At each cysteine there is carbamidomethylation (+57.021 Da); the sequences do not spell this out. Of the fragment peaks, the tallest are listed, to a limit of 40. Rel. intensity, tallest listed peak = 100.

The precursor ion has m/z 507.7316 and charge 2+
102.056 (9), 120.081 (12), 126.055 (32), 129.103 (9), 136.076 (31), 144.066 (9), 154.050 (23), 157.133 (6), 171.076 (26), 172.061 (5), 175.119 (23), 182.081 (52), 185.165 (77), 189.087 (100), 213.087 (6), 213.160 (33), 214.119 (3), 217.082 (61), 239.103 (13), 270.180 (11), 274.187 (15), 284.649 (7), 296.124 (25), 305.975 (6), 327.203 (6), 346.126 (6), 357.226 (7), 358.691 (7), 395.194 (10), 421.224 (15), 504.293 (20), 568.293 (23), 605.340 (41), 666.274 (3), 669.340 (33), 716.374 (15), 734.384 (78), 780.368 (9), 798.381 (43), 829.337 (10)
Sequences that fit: {"SEETFM(+15.99)VR": "99%"}
Modified residues: oxidation on M6
Chemical formula: C42H67N11O16S
Theoretical neutral mass: 1013.4488 Da
Mass error: -0.1 ppm
Share of listed intensity explained: 55%
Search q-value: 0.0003
Source protein: Spore coat protein (sipL, Q181G7)
Residues: 321-328
Fragment annotation:
102.056 9 immonium E
120.081 12 immonium F
126.055 32 unknown
129.103 9 unknown
136.076 31 unknown
144.066 9 unknown
154.050 23 unknown
157.133 6 unknown
171.076 26 unknown
172.061 5 unknown
175.119 23 y1
182.081 52 unknown
185.165 77 unknown
189.087 100 a2
213.087 6 unknown
213.160 33 unknown
214.119 3 unknown
217.082 61 b2
239.103 13 unknown
270.180 11 unknown
274.187 15 y2
284.649 7 y4++
296.124 25 unknown
305.975 6 unknown
327.203 6 unknown
346.126 6 b3
357.226 7 y3-CH4SO
358.691 7 unknown
395.194 10 unknown
421.224 15 y3
504.293 20 y4-CH4SO
568.293 23 y4
605.340 41 y5-CH4SO
666.274 3 unknown
669.340 33 y5
716.374 15 unknown
734.384 78 y6-CH4SO
780.368 9 y6-H2O
798.381 43 y6
829.337 10 unknown

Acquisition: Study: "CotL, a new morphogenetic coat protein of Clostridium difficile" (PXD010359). The material is from Clostridioides difficile 630. The protease used was trypsin. The mass spectrometer used was Q Exactive HF, with HCD as the fragmentation method.